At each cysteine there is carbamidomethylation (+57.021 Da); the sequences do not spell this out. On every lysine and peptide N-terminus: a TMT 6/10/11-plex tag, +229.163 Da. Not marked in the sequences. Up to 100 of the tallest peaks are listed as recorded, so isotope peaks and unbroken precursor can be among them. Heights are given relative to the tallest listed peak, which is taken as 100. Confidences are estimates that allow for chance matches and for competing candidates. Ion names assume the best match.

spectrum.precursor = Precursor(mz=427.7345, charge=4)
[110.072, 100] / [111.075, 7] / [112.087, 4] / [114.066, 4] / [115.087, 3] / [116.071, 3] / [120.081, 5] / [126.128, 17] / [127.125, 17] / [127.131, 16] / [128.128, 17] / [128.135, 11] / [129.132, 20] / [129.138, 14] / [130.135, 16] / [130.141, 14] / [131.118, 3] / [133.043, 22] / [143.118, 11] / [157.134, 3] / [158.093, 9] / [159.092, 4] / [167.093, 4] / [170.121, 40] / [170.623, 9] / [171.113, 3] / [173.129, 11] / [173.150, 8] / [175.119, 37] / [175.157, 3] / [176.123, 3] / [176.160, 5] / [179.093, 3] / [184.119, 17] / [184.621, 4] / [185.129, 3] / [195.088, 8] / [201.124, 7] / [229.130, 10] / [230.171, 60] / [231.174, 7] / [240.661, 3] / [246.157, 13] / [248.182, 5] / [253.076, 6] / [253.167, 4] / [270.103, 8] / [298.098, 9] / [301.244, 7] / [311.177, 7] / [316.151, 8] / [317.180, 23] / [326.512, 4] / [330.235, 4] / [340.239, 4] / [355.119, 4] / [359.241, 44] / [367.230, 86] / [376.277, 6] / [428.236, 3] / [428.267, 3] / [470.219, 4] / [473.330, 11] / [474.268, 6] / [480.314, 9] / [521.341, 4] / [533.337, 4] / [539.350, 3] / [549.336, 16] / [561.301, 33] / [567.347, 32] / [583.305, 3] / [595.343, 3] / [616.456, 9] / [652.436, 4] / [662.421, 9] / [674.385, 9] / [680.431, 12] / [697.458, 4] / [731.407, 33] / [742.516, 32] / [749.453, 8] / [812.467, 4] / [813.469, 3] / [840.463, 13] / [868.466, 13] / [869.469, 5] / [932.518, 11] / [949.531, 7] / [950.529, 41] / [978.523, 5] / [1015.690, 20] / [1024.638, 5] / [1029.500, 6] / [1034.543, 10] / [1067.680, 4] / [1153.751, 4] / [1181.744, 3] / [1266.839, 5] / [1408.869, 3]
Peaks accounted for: 175.119 y_1, 246.157 y_2, 359.241 y_3, 474.268 y_4, 561.301 y_5, 674.385 y_6, 731.407 y_7, 868.466 y_8, 367.230 b_1, 184.119 b_1++, 480.314 b_2, 240.661 b_2++, 567.347 b_3, 680.431 b_4, 840.463 b_5, 326.512 b_6+++, 1034.543 b_7, 158.093 y_1-NH3, 229.130 y_2-NH3, 549.336 b_3-H2O, 662.421 b_4-H2O, 539.350 a_3, 652.436 a_4, 812.467 a_5, 143.118 internal GL-CO, 157.134 internal LA-CO, 167.093 internal HG-CO, 171.113 internal GL, 173.129 internal LS-CO, 185.129 internal LA, 195.088 internal HG, 201.124 internal LS, 270.103 internal CH-CO, 298.098 internal CH, 316.151 internal LSD, 355.119 internal CHG, 110.072 imm H, 112.087 imm R-NH3, 133.043 imm C(cam), 230.171 cleaved tag, 126.128 reporter, 127.125 reporter, 127.131 reporter, 128.128 reporter, 128.135 reporter, 129.132 reporter, 129.138 reporter, 130.135 reporter, 130.141 reporter, 111.075 imm H isotope, 176.123 y_1 isotope, 184.621 b_1++ isotope, 231.174 cleaved tag isotope, 813.469 a_5 isotope, 869.469 y_8 isotope
Plausible peptides:
1. HLSLCHGLSDLAR (99%)
Modifications: only the fixed ones
Formula: C70[13C]4H123N22[15N]O21S
Mass error: -0.0 ppm
Bond coverage: 12 of 12
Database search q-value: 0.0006
Protein match: Cleavage and polyadenylation specificity factor subunit 2 (CPSF2, Q9P2I0)
Organism: Homo sapiens
Measured neutral mass: 1706.909 Da
Order not shown by the fragments: none

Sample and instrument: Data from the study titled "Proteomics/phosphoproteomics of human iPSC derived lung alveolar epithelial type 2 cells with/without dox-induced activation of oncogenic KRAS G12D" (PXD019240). The sample was obtained from Homo sapiens. Conditions of this sample: strain: iPSC line with NKX2-1 GFP and SFTPC tdTomato reporters; material: iPSC-derived alveolar epithelial type 2 cells; genotype: doxycycline-inducible KRAS G12D in AAVS1; extract: whole proteome; tmt mix: doxycycline vs vehicle. Cleaved with trypsin. Acquisition was done on Q Exactive HF-X. Fragment m/z values are singly charged equivalents where a charge could be assigned, and as recorded otherwise.